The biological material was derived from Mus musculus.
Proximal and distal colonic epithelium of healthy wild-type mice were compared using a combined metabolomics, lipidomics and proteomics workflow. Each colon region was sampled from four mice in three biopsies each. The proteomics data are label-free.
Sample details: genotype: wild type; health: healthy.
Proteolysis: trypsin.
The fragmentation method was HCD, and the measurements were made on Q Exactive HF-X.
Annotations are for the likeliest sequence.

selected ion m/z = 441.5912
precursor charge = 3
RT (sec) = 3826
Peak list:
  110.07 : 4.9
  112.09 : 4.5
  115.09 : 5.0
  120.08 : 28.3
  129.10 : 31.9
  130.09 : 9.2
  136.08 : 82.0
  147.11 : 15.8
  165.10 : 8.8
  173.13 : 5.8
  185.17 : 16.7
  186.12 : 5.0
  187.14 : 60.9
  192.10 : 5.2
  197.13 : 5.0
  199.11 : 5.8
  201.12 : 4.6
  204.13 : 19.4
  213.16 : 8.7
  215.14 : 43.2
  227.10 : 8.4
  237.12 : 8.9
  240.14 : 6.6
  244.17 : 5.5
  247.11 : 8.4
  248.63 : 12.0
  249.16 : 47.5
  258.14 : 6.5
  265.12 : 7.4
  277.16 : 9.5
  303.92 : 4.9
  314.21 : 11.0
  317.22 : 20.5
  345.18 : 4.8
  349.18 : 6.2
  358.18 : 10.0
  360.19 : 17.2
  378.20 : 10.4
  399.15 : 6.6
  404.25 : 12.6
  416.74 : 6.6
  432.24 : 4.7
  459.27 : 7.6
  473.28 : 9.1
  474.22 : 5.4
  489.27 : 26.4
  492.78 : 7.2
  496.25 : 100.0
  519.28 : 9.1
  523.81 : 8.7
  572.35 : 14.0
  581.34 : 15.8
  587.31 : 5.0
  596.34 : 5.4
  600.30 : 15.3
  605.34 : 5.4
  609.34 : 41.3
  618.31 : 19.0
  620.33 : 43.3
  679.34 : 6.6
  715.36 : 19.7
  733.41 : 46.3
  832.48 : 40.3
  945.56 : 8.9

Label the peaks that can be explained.
- y1-H2O, 129.10
- y1-NH3, 130.09
- Imm-Y, 136.08
- y1, 147.11
- a2, 249.16
- y2-H2O, 258.14
- b2, 277.16
- TLV internal, 314.21
- TDK internal, 345.18
- b3-H2O, 360.19
- b3, 378.20
- y3, 404.25
- y7++, 416.74
- y8++, 473.28
- y4, 519.28
- y9++, 523.81
- y10-H2O++, 596.34
- y10++, 605.34
- y5, 620.33
- y6, 733.41
- y7, 832.48
- y8, 945.56

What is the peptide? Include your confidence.
LYTLVITDKEK
Probability correct: 99%
Other contenders: none

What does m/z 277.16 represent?
m/z 277.16 is due to b2, that is, the first 2 residues (LY), charge 1+.

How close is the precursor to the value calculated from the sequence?
theoretical_mz=441.5904; error=+1.9 ppm.